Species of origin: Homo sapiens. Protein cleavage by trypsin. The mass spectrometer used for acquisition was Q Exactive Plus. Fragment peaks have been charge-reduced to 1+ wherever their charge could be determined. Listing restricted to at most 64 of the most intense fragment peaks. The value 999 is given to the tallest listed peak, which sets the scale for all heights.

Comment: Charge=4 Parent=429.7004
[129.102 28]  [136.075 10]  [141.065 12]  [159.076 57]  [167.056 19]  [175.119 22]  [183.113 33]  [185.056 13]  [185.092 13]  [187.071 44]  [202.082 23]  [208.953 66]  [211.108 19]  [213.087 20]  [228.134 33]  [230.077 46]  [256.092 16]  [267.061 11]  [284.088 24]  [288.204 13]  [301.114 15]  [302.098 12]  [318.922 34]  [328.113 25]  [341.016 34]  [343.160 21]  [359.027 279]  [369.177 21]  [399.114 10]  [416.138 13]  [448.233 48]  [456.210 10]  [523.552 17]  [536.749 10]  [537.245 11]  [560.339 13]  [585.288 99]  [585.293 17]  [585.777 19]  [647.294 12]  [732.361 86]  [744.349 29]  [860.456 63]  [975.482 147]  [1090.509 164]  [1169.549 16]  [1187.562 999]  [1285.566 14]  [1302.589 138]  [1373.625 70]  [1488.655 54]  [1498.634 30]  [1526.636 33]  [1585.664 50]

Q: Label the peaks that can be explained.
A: [(175.119, "y1 +R"), (288.204, "y2 +L"), (448.233, "y3 +C[+57.0215]"), (585.293, "y4 +H"), (732.361, "y5 +F"), (860.456, "y6 +K"), (975.482, "y7 +D"), (1090.509, "y8 +D"), (1187.562, "y9 +P"), (1302.589, "y10 +D"), (1373.625, "y11 +A"), (1488.655, "y12 +D"), (228.134, "b2 +LN"), (343.160, "b3 +D"), (536.749, "y8-H2O(2+)"), (537.245, "y8-NH3(2+)"), (1169.549, "y9-H2O"), (585.777, "y9-NH3(2+)"), (1285.566, "y10-NH3"), (1585.664, "y13-NH3"), (211.108, "b2-NH3"), (159.076, "internal-DA-CO"), (185.092, "internal-DP-CO"), (187.071, "internal-DA"), (202.082, "internal-ND-CO"), (213.087, "internal-DP"), (230.077, "internal-ND"), (301.114, "internal-NDA"), (302.098, "internal-DAD"), (328.113, "internal-DPD"), (416.138, "internal-NDAD"), (456.210, "internal-PDDK")]

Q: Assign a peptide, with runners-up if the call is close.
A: LNDADPDDKFHC[+57.0215]LR (secure)